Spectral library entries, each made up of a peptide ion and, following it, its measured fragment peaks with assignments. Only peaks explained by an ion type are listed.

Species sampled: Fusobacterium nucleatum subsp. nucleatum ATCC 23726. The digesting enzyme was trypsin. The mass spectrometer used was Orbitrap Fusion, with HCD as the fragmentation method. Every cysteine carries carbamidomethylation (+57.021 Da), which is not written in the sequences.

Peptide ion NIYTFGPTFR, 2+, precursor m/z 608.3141
136.076 32 (imm(Y)), 175.119 10 (y1), 200.140 100 (a2), 228.135 19 (b2), 577.310 25 (y5)
724.379 28 (y6), 825.427 39 (y7), 988.489 64 (y8)
Certainty: 0.99

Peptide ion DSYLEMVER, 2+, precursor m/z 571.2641
136.076 100 (imm(Y)), 175.072 9 (a2), 175.119 17 (y1), 201.124 8 (int(VE-CO)), 203.067 5 (b2)
229.119 3 (int(VE)), 243.135 5 (int(LE)), 249.160 9 (int(YL-CO)), 261.091 3 (int(EM)), 277.155 3 (int(YL))
287.136 5 (y2-NH3), 304.162 4 (y2), 348.120 15 (b3-H2O), 366.131 4 (b3), 374.175 3 (int(LEM))
386.204 3 (y3-NH3), 403.231 6 (y3), 534.272 25 (y4), 645.304 6 (y5-H2O), 663.315 48 (y5)
776.399 37 (y6), 939.462 9 (y7)
Certainty: 0.99